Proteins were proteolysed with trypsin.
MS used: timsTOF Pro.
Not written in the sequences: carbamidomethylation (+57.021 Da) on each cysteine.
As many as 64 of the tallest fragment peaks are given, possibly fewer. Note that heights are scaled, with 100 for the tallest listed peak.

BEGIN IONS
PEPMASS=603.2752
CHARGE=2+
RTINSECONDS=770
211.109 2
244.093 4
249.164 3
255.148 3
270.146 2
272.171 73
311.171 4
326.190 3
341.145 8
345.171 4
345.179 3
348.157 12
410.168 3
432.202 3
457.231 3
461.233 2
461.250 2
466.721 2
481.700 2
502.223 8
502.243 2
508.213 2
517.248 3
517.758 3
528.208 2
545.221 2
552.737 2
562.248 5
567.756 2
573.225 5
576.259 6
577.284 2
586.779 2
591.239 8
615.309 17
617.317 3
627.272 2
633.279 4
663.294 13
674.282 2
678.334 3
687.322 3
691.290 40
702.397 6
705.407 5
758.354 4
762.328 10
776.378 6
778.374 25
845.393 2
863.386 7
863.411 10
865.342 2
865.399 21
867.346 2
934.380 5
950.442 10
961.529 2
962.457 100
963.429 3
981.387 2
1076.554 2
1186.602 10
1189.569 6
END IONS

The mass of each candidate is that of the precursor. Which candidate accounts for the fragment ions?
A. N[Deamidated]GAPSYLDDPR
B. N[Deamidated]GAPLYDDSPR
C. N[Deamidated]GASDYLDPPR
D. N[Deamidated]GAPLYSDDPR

A
The counts of b and y ions that match are 11 for A, 7 for B, 5 for C and 8 for D.

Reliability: secure
Fragment annotation:
* 962.457 = y8
* 272.171 = y2
* 691.290 = internal PSYLDD
* 778.374 = y6
* 865.399 = y7
* 615.309 = y5
* 348.157 = internal PSY
* 591.239 = b6
* 341.145 = b4
* 502.223 = y4
* 934.380 = b9
* 573.225 = b6-H2O
* 244.093 = b3
* 255.148 = y2-NH3
* 410.168 = b5-H2O
* 517.248 = y9^2